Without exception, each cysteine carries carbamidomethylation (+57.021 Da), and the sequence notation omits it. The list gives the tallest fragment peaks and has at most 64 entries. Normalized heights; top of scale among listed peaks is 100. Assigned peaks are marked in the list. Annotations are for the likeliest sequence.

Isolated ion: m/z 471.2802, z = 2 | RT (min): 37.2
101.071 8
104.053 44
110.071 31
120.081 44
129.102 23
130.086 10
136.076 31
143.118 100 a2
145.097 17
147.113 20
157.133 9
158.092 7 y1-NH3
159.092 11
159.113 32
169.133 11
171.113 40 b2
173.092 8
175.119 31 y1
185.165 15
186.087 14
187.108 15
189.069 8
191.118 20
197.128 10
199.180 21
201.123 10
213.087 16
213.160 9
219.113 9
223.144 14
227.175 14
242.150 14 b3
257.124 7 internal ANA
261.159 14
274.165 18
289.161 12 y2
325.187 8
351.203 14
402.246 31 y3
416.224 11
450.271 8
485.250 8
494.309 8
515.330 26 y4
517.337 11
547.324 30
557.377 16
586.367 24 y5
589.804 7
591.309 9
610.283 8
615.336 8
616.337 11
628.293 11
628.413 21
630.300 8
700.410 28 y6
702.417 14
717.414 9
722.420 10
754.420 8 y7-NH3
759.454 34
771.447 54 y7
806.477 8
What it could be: {"GIANALLNR": "99%"}
Modified residues: none
Monoisotopic mass: 940.5454 Da
Explained intensity: 33%
Backbone bonds with an ion: 7 of 8
From protein: Acetyltransferase YpeA (ypeA, P63421)
Observed mass: 940.546 Da

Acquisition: Derived from Escherichia coli. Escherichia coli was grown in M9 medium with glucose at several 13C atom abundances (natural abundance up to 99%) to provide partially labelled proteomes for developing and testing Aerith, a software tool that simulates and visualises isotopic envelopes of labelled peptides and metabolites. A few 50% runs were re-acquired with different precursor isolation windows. Enzymatic digestion was performed using trypsin. Tandem mass spectra were obtained on Orbitrap Fusion by means of HCD fragmentation.